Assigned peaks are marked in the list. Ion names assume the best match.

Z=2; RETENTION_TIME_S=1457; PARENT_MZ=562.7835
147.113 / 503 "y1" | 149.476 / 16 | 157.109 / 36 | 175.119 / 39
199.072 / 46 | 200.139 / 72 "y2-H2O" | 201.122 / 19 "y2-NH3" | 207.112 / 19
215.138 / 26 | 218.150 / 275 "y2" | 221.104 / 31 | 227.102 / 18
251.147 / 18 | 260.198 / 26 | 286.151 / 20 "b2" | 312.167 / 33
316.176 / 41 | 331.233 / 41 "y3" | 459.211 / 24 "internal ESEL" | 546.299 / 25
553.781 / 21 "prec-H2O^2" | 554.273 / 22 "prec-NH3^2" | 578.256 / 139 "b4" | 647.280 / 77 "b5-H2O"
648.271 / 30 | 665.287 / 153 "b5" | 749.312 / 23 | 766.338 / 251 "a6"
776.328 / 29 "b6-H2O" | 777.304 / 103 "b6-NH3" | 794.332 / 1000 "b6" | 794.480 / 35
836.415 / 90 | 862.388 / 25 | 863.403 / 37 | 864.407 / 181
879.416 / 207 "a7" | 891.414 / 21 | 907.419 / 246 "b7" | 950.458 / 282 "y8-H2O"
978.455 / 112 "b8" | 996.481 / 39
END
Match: REYESELAK
Match confidence: 0.99
Chemical formula: C48H77N13O18
Error: +1.3 ppm
Bonds covered: 6 of 8
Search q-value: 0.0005
Protein: Desmoplakin (DSP, F6ZV64)
Residues: 1189-1197
Species: Equus caballus
Residues whose order the peaks leave open: R1-E2, Y3-E4

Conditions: Derived from Equus caballus. Protease used: trypsin. These are HCD spectra.